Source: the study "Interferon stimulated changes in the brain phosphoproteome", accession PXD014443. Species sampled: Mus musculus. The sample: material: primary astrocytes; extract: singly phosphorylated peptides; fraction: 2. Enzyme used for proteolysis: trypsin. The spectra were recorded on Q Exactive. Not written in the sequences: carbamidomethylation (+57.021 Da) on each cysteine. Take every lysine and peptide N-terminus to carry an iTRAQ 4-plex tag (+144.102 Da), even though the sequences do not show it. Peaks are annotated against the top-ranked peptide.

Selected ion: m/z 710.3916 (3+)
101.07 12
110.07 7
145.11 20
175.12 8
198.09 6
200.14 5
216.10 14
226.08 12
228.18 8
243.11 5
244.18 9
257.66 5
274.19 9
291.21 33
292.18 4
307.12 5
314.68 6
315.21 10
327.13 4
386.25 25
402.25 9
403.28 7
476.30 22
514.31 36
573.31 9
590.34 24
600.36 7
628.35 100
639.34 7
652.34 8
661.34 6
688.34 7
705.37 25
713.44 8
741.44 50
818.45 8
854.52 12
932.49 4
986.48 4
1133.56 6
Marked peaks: b5 at 628.35, b6 at 741.44, b4 at 514.31, y1 at 291.21, b3 at 386.25, y5 at 705.37, y4 at 590.34, y3 at 476.30, intact tag at 145.11, int NT at 216.10, Q immonium at 101.07, b7 at 854.52, b2 at 315.21, y1-NH3 at 274.19, b1 at 244.18, y2-NH3 at 402.25, y4-NH3 at 573.31, y6 at 818.45, a6 at 713.44, y5-NH3 at 688.34, a5 at 600.36, int NT-H2O at 198.09, int QN at 243.11, y7 at 932.49
Candidate: VAAQNLIQNTNIDNGQK
Assignment confidence: firm
PTMs: only the fixed ones
Monoisotopic mass: 2128.1480 Da
Precursor error: +2.3 ppm
Share of listed intensity explained: 82%
Backbone bonds with an ion: 13 of 16
Source protein: Mediator of RNA polymerase II transcription subunit 29 (Med29, Q9DB91)
Measured neutral mass: 2128.153 Da